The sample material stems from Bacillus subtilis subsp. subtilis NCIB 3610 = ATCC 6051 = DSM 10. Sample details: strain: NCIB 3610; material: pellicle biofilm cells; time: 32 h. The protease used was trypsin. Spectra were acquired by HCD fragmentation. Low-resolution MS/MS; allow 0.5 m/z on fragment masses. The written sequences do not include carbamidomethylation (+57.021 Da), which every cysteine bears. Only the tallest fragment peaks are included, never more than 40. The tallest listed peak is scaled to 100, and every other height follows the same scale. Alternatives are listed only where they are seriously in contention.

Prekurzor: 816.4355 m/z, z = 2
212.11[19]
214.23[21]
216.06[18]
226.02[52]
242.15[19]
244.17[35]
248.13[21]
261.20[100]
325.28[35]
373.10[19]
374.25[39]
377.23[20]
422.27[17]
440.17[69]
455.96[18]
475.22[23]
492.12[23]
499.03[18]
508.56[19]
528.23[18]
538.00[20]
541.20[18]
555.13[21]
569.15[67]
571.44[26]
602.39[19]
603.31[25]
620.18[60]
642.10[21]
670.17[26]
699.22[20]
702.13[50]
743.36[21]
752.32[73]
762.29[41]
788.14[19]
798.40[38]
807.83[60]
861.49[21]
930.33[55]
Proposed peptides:
  KTGQTADEVLNTLNK, 0.99
Chemical formula: C68H118N20O26
Mass error: +2.3 ppm
Backbone bonds with an ion: 4 of 14
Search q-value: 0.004
Protein: Acetate kinase (ackA, P37877)
Location: 254-268
Taxon: Bacillus subtilis
Neutral mass: 1630.856 Da
Specificity: one end was not made by the enzyme
Peak annotations: 212.11 (b2-H2O), 261.20 (y2), 374.25 (y3), 475.22 (y4), 499.03 (b5-NH3), 569.15 (b6-H2O), 702.13 (y6 or b7), 743.36 (b14++ or y14-H2O++), 752.32 (y14++), 930.33 (y8 or b9)